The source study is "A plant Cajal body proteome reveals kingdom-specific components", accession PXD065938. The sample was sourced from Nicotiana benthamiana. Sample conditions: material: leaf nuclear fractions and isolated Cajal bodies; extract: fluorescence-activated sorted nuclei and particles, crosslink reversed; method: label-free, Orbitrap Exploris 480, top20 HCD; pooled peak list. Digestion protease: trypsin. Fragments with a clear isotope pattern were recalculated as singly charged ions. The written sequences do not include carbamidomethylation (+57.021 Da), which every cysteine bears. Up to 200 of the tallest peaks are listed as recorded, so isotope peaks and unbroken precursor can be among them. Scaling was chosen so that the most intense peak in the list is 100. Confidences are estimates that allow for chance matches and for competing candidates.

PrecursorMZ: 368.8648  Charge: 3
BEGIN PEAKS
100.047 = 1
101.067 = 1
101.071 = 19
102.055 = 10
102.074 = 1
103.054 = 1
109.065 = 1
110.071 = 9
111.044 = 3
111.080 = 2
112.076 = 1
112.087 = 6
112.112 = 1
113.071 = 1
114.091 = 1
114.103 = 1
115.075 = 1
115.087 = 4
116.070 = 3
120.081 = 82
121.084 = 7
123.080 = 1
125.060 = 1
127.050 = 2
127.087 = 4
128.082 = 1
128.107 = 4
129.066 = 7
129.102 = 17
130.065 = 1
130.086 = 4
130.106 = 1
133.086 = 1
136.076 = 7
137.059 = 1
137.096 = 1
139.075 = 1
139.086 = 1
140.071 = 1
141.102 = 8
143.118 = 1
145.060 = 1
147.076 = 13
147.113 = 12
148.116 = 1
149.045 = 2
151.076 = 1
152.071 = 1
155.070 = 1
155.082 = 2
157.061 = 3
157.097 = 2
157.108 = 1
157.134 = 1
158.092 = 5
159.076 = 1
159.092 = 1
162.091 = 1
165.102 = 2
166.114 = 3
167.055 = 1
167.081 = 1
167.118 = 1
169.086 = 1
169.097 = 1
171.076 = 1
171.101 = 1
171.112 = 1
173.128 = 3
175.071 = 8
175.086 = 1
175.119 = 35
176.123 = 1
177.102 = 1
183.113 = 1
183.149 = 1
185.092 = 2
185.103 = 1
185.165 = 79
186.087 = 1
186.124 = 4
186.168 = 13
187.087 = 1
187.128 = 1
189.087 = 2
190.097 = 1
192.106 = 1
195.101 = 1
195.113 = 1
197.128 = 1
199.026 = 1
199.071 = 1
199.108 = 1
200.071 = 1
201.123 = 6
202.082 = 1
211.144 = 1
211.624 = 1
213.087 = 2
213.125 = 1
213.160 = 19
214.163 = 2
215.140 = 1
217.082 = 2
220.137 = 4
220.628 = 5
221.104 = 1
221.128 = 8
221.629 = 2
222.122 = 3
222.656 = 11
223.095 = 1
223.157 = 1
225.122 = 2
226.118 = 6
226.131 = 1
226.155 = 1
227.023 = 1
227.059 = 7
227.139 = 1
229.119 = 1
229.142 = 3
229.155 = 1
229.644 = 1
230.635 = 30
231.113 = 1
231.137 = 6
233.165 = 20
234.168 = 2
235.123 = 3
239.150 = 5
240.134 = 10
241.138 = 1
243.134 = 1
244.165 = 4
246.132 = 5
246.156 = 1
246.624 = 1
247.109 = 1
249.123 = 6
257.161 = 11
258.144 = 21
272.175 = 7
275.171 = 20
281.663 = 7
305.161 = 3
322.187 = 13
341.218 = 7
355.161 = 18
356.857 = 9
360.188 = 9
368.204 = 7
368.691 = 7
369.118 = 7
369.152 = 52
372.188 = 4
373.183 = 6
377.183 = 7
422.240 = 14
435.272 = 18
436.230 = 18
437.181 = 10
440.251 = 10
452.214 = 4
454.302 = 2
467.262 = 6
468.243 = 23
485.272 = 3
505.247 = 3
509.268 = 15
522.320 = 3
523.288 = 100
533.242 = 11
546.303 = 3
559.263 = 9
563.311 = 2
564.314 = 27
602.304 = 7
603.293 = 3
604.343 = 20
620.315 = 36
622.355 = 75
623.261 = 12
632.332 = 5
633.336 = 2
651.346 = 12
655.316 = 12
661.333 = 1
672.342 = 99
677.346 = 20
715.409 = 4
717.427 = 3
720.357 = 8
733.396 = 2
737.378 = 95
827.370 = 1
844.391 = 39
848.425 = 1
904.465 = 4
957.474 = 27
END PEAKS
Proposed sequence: QKDLPSNFR
Confidence: very high, 99%
Alternative assignments: none
Modified residues: none
Chemical formula: C48H77N15O15
Monoisotopic mass: 1103.5724 Da
Intensity explained: 22%
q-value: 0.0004
Observed mass: 1103.573 Da
What each peak is: 101.071: a1; 102.074: a1 isotope; 112.087: Imm-R-NH3; 120.081: b2-H2O++; 157.108: y1-H2O; 158.092: y1-NH3; 175.119: y1; 176.123: y1 isotope; 239.150: b2-H2O; 240.134: b2-NH3; 241.138: b2-NH3 isotope; 257.161: b2; 305.161: y2-NH3; 322.187: y2; 355.161: b3-NH3; 372.188: b3; 436.230: y3; 467.262: b4-H2O; 468.243: b4-NH3; 485.272: b4; 505.247: y4-H2O; 564.314: b5-H2O; 602.304: y5-H2O; 603.293: y5-NH3; 620.315: y5; 651.346: b6-H2O; 733.396: y6; 848.425: y7